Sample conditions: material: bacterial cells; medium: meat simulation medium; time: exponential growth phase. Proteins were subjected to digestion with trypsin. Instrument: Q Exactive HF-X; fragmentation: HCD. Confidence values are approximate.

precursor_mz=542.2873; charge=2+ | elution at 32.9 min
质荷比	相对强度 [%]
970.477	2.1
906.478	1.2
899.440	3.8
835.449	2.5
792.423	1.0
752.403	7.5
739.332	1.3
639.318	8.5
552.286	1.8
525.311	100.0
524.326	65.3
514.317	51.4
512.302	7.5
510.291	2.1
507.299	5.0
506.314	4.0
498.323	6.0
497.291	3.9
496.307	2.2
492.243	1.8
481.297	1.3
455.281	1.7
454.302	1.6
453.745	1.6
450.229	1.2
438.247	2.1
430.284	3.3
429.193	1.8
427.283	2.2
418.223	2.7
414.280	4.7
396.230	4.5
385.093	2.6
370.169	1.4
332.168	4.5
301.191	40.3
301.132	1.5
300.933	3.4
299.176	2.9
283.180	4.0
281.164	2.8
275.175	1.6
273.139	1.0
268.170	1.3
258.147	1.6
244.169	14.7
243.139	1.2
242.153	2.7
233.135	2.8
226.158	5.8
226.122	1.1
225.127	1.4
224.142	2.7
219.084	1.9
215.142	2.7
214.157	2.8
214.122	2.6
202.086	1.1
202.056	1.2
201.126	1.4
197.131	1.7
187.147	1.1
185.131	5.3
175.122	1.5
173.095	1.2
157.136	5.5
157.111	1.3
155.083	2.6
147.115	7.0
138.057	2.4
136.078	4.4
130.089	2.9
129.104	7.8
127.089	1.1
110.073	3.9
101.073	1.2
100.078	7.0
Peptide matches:
  LAM(ox)ISNYQK (strong, 90%)
Mods: oxidation on M3 | Elemental formula: C47H78N12O15S | Precursor mass error: +15.7 ppm | Intensity explained: 15% | Protein: Uncharacterized protein (RAK27_17335, A0AAW9K3Q7) | Observed mass: 1082.560 Da | Order not fixed by the main ion series: N6-Y7
Assigned peaks: 147.115 = y1, 275.175 = y2, 552.286 = y4, 639.318 = y5, 752.403 = y6, 899.440 = y7, 450.229 = y7^2, 970.477 = y8, 185.131 = b2, 332.168 = b3, 129.104 = y1-H2O, 130.089 = y1-NH3, 258.147 = y2-NH3, 418.223 = y7-CH4SO^2, 906.478 = y8-CH4SO, 268.170 = b3-CH4SO, 157.136 = a2, 101.073 = Imm-Q, 136.078 = Imm-Y